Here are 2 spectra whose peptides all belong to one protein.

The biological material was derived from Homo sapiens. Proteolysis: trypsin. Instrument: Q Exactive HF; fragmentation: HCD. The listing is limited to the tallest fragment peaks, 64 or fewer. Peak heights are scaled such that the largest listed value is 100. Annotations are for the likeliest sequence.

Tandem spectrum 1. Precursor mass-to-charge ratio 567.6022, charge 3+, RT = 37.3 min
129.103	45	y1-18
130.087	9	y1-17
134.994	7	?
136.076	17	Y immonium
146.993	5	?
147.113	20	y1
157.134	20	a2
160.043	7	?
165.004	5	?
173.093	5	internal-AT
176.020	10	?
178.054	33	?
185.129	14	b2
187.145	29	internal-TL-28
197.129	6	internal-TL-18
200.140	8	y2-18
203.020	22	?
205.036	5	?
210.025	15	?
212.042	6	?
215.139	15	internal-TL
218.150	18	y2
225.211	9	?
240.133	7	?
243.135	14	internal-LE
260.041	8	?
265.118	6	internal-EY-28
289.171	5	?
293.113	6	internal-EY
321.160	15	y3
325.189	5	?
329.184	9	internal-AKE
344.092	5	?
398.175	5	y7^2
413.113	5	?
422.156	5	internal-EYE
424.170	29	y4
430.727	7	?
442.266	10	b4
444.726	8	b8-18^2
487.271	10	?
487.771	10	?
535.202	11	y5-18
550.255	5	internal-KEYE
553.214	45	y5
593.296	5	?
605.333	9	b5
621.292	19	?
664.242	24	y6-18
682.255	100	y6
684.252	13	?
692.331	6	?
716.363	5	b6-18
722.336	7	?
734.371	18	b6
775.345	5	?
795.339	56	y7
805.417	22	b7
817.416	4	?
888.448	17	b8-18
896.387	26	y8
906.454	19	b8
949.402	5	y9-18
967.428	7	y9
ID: LAKEYEATLEECCAK
Confidence: 99%

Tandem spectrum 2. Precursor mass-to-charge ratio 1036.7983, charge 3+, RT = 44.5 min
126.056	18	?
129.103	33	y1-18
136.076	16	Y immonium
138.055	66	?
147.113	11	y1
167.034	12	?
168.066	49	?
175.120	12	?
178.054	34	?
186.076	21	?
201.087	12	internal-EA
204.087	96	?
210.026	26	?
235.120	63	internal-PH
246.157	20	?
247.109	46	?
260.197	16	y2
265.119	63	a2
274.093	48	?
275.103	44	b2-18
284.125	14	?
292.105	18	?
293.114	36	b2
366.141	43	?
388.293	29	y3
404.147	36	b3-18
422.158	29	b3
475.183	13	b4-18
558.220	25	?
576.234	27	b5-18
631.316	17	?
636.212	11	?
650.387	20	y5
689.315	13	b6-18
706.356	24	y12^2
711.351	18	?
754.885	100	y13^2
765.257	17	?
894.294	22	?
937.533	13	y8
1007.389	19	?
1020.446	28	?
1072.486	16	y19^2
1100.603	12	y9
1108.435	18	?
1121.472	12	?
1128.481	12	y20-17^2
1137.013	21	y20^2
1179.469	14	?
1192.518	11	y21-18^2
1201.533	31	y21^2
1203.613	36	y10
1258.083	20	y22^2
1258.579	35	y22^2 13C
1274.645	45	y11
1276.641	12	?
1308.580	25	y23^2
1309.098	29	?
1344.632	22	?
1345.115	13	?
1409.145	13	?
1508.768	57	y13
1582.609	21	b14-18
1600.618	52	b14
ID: EYEATLEECCAKDDPHACYSTVFDKLK
Confidence: 99%

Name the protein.
Albumin (ALB, P02769, Bos taurus).

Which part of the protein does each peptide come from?
LAKEYEATLEECCAK (372-386), EYEATLEECCAKDDPHACYSTVFDKLK (375-401).

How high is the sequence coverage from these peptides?
Out of 607 residues, 30; that is 5%.